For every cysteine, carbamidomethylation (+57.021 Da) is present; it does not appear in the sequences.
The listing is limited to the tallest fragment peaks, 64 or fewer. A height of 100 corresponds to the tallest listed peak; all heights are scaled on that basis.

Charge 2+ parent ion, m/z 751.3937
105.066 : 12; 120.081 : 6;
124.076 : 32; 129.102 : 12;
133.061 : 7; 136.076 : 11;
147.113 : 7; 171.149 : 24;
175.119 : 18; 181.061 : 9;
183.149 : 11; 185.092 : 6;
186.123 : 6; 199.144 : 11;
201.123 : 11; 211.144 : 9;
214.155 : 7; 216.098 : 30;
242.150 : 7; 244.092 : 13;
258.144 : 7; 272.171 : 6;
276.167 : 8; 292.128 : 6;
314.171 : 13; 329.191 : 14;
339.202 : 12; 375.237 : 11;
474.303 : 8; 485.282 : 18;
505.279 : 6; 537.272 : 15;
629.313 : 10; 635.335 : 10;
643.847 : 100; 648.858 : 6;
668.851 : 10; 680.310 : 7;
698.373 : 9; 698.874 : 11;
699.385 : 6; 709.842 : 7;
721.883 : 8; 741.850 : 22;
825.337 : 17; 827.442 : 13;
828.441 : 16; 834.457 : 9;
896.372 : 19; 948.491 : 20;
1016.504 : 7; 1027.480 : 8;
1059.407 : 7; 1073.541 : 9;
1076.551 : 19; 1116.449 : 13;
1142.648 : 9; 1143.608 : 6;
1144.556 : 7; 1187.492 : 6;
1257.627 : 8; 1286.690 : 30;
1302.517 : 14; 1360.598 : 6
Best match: SQPLQNCTVVVTR, 99%
Mods: only the fixed ones | Intensity explained: 36% | Bonds covered: 8 of 12 | Precursor neutral mass: 1500.773 Da | Order not shown by the fragments: S1-Q2, P3-L4, C7-V9
Peak labels:
105.066 : 12 "unassigned"; 120.081 : 6 "unassigned";
124.076 : 32 "unassigned"; 129.102 : 12 "unassigned";
133.061 : 7 "unassigned"; 136.076 : 11 "unassigned";
147.113 : 7 "unassigned"; 171.149 : 24 "unassigned";
175.119 : 18 "y1"; 181.061 : 9 "unassigned";
183.149 : 11 "unassigned"; 185.092 : 6 "unassigned";
186.123 : 6 "unassigned"; 199.144 : 11 "unassigned";
201.123 : 11 "unassigned"; 211.144 : 9 "unassigned";
214.155 : 7 "unassigned"; 216.098 : 30 "b2";
242.150 : 7 "unassigned"; 244.092 : 13 "unassigned";
258.144 : 7 "unassigned"; 272.171 : 6 "unassigned";
276.167 : 8 "y2"; 292.128 : 6 "unassigned";
314.171 : 13 "unassigned"; 329.191 : 14 "unassigned";
339.202 : 12 "QPL internal"; 375.237 : 11 "y3";
474.303 : 8 "y4"; 485.282 : 18 "unassigned";
505.279 : 6 "unassigned"; 537.272 : 15 "b5-NH3";
629.313 : 10 "unassigned"; 635.335 : 10 "y11-NH3++";
643.847 : 100 "y11++"; 648.858 : 6 "unassigned";
668.851 : 10 "unassigned"; 680.310 : 7 "unassigned";
698.373 : 9 "unassigned"; 698.874 : 11 "y12-H2O++";
699.385 : 6 "unassigned"; 709.842 : 7 "unassigned";
721.883 : 8 "unassigned"; 741.850 : 22 "unassigned";
825.337 : 17 "unassigned"; 827.442 : 13 "unassigned";
828.441 : 16 "unassigned"; 834.457 : 9 "y7";
896.372 : 19 "unassigned"; 948.491 : 20 "y8";
1016.504 : 7 "unassigned"; 1027.480 : 8 "unassigned";
1059.407 : 7 "unassigned"; 1073.541 : 9 "unassigned";
1076.551 : 19 "y9"; 1116.449 : 13 "unassigned";
1142.648 : 9 "unassigned"; 1143.608 : 6 "unassigned";
1144.556 : 7 "unassigned"; 1187.492 : 6 "unassigned";
1257.627 : 8 "unassigned"; 1286.690 : 30 "y11";
1302.517 : 14 "unassigned"; 1360.598 : 6 "unassigned"

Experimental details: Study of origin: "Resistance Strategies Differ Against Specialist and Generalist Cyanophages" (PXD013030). Conditions of this sample: organism: Synechococcus; treatment: cyanophage infection. Protease for the digest: trypsin. Fragmentation was carried out by HCD, with Q Exactive as the instrument.